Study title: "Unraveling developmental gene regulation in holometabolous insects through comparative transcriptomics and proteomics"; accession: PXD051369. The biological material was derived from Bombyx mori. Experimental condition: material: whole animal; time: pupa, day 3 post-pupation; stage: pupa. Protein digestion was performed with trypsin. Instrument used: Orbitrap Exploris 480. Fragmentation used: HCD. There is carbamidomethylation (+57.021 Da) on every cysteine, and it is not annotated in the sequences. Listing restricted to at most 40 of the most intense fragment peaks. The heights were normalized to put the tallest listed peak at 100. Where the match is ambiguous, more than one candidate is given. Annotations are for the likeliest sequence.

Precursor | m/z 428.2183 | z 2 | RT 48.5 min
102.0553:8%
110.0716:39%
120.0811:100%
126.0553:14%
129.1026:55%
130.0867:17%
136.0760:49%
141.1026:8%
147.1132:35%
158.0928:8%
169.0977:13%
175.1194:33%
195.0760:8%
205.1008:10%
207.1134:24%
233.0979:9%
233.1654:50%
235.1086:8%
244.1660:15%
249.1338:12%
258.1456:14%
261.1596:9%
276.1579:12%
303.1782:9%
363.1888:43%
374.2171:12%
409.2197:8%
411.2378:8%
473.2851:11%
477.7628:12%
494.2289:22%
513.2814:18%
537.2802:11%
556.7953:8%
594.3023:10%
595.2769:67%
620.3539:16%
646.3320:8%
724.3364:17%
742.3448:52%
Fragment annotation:
* 102.0553 = imm(E)
* 120.0811 = imm(F)
* 129.1026 = y1-H2O
* 130.0867 = y1-NH3
* 147.1132 = y1
* 205.1008 = int(TM-CO)
* 233.0979 = int(TM)
* 233.1654 = a2
* 258.1456 = y2-H2O
* 261.1596 = b2
* 276.1579 = y2
* 363.1888 = y3
* 494.2289 = y4
* 595.2769 = y5
* 724.3364 = y6-H2O
* 742.3448 = y6
ID: IFTMSEK (confidence 0.99)
Modifications: none
Error: +1.5 ppm
Matched intensity: 59%
Bonds covered: 6 of 6
Neutral mass: 854.422 Da